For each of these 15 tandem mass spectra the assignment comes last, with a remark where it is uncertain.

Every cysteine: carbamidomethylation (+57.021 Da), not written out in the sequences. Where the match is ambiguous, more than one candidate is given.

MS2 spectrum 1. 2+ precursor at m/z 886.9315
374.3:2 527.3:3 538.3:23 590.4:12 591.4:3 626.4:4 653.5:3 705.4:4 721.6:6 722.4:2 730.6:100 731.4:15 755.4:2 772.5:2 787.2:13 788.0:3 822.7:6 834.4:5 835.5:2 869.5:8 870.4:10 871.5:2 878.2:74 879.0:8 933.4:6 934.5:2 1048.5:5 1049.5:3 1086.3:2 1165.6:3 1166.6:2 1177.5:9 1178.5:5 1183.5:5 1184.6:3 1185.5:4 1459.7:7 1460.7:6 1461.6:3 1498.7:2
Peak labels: nothing assigned
Rank 1: none found
Neutral mass: 1771.848 Da

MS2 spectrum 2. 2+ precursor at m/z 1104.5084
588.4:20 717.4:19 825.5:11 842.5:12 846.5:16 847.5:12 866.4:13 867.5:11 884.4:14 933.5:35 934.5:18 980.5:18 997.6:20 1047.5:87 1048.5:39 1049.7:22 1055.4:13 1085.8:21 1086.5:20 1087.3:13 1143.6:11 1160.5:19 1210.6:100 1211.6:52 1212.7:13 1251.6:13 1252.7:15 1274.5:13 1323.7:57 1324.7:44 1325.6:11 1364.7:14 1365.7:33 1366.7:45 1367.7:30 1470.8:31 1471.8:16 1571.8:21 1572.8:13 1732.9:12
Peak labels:
m/z 588.4: y6
m/z 717.4: y7 +E
m/z 846.5: y8 +E
m/z 933.5: y9 +S
m/z 1047.5: y10 +N
m/z 1210.6: y11 +Y
m/z 1323.7: y12 +L
m/z 1470.8: y13 +F
m/z 1571.8: y14 +T
m/z 884.4: b7
m/z 997.6: b8 +L
m/z 1160.5: b9 +Y
m/z 1274.5: b10 +N
m/z 980.5: b8-NH3
m/z 1143.6: b9-NH3
m/z 866.4: b7-H2O or y15++
m/z 934.5: y9 isotope
m/z 1048.5: y10 isotope
m/z 1211.6: y11 isotope
m/z 1324.7: y12 isotope
m/z 1471.8: y13 isotope
m/z 1572.8: y14 isotope
Rank 1: VNDFCTFLYNSEEGSVLGR with an M+1 precursor
Confidence in the match: 90%
Calculated monoisotopic mass: 2206.0001 Da
Bonds covered: 9 of 18
Neutral mass: 2207.002 Da (M+1 peak)

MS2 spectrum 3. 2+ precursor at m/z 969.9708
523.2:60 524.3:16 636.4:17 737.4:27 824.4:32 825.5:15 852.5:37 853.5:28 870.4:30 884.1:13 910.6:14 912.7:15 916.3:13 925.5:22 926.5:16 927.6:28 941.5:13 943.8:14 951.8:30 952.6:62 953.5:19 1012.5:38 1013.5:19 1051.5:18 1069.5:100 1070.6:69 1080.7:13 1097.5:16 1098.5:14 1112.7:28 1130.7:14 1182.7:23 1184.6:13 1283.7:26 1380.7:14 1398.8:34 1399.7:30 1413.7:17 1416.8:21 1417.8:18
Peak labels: nothing assigned
Rank 1: unassigned
Neutral mass: 1937.927 Da

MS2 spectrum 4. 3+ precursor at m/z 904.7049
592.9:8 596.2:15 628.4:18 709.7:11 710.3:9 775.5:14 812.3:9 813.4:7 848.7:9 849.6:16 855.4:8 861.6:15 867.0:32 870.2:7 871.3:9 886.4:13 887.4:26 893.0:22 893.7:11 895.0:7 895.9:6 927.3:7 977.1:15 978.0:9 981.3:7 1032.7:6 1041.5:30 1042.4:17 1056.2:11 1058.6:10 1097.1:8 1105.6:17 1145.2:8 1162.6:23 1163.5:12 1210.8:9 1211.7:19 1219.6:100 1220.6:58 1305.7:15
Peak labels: nothing assigned
Rank 1: not identified
Neutral mass: 2711.093 Da

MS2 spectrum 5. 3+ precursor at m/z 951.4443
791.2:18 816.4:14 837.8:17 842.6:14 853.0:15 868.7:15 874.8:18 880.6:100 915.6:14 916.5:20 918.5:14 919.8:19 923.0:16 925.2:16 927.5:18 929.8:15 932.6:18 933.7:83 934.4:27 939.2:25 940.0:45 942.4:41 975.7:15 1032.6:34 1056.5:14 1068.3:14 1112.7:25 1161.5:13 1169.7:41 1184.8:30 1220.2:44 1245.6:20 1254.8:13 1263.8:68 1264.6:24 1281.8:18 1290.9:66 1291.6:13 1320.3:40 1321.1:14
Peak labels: nothing assigned
Rank 1: no confident match
Neutral mass: 2851.311 Da

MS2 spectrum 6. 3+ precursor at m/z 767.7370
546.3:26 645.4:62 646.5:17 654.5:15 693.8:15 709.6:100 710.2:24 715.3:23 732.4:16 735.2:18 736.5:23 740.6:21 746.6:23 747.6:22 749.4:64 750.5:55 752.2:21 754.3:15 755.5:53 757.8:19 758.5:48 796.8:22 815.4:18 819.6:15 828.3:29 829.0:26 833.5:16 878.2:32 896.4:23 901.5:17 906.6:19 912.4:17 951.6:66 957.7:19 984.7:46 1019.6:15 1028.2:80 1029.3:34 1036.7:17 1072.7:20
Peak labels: nothing assigned
Rank 1: no peptide assigned
Neutral mass: 2300.189 Da

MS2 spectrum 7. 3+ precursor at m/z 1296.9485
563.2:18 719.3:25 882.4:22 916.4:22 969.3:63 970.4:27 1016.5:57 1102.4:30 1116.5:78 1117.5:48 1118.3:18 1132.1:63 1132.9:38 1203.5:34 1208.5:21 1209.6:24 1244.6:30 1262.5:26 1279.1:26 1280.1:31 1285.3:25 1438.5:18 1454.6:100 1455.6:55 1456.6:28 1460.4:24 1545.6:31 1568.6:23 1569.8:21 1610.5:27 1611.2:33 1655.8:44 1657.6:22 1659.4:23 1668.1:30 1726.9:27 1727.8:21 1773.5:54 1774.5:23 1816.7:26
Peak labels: nothing assigned
Rank 1: not identified
Neutral mass: 3887.824 Da

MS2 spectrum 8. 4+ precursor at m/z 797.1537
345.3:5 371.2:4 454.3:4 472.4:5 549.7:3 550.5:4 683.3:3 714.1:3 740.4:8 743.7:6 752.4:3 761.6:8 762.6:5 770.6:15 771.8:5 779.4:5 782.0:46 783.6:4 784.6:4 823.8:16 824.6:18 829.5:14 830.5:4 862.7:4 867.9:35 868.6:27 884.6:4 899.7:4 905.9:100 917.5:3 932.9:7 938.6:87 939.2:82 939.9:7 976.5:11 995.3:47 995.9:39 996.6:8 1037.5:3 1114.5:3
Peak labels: nothing assigned
Rank 1: no reliable match
Neutral mass: 3184.586 Da

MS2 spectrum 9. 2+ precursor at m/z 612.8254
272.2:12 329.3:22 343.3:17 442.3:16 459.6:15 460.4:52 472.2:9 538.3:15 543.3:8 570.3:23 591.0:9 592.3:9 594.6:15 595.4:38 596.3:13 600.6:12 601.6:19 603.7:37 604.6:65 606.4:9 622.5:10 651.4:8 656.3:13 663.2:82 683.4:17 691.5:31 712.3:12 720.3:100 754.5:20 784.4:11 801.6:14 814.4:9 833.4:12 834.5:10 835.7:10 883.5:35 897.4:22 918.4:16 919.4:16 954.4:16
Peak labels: nothing assigned
Rank 1: unidentified
Neutral mass: 1223.636 Da

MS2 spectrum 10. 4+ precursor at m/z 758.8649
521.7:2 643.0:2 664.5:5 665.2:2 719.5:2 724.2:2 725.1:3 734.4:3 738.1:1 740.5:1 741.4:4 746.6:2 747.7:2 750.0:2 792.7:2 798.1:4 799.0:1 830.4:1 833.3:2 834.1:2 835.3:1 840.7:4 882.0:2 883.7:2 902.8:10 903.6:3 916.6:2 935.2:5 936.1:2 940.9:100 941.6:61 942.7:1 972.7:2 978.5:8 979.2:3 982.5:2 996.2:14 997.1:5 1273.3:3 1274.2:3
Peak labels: nothing assigned
Rank 1: no confident match
Neutral mass: 3031.430 Da

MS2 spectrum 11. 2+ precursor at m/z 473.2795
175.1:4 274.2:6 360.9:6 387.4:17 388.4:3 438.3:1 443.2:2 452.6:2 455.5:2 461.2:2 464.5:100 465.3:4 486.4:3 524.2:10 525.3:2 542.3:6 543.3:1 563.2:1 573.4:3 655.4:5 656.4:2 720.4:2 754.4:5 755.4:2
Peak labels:
m/z 175.1: y1 +R
m/z 274.2: y2 +V
m/z 387.4: y3 +I
m/z 486.4: y4 +V
m/z 573.4: y5 +S
m/z 360.9: y6++ +F
m/z 443.2: b4-NH3
m/z 542.3: b5-NH3
m/z 655.4: b6-NH3
m/z 754.4: b7-NH3
m/z 464.5: prec-H2O++
m/z 388.4: y3 isotope
m/z 543.3: b5-NH3 isotope
m/z 656.4: b6-NH3 isotope
m/z 755.4: b7-NH3 isotope
Rank 1: QPFSVIVR
Confidence in the match: 98%
Calculated monoisotopic mass: 944.5444 Da
Bonds covered: 6 of 7
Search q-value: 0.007
Neutral mass: 944.544 Da

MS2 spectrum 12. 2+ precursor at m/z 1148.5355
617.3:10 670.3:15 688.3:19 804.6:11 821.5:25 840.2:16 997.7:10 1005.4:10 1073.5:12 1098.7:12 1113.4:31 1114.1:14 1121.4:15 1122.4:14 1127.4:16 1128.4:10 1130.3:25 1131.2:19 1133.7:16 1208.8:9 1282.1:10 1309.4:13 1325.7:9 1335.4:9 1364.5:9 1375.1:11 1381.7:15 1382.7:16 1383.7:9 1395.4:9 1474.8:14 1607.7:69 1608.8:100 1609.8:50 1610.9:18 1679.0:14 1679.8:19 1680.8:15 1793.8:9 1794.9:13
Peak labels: nothing assigned
Rank 1: no reliable match
Neutral mass: 2295.056 Da

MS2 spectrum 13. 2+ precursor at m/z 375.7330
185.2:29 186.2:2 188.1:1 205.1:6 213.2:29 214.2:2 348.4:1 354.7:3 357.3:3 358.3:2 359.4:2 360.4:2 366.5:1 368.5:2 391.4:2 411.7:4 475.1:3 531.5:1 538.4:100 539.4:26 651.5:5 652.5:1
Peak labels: nothing assigned
Rank 1: unknown
Neutral mass: 749.451 Da

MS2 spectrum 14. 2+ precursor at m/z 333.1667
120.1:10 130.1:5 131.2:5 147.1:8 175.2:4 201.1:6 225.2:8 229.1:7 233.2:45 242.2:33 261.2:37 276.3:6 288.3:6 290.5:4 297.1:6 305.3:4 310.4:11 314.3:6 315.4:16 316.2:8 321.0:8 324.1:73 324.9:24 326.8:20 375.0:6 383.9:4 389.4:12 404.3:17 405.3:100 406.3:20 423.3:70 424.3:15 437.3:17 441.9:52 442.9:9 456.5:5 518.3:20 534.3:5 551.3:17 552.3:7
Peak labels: nothing assigned
Rank 1: no peptide assigned
Neutral mass: 664.319 Da

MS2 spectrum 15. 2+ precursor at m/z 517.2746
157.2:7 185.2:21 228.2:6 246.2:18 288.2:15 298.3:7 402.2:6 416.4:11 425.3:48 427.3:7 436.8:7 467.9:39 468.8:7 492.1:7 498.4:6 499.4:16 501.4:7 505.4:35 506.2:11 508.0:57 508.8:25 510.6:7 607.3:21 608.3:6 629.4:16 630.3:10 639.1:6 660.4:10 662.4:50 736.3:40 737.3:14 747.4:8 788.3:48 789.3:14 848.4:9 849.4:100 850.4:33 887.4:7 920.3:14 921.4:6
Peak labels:
m/z 246.2: y2 +VK
m/z 402.2: y3 +R
m/z 848.4: y7
m/z 788.3: b7
m/z 887.4: b8 +V
m/z 228.2: y2-H2O
m/z 508.0: prec-H2O++
m/z 789.3: b7 isotope
Rank 1: ANM[Oxidation]AVERVK
Confidence in the match: 45%
Next best: LNRDSAMVK 10%
Neutral mass: 1032.535 Da

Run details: The biological source of the sample is Magallana gigas. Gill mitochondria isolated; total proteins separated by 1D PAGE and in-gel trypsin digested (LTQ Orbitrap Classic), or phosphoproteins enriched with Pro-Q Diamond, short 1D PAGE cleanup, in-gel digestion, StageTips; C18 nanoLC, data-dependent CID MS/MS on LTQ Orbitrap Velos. Cleaved with trypsin. Fragments were measured at unit resolution, so match them within 0.5 m/z.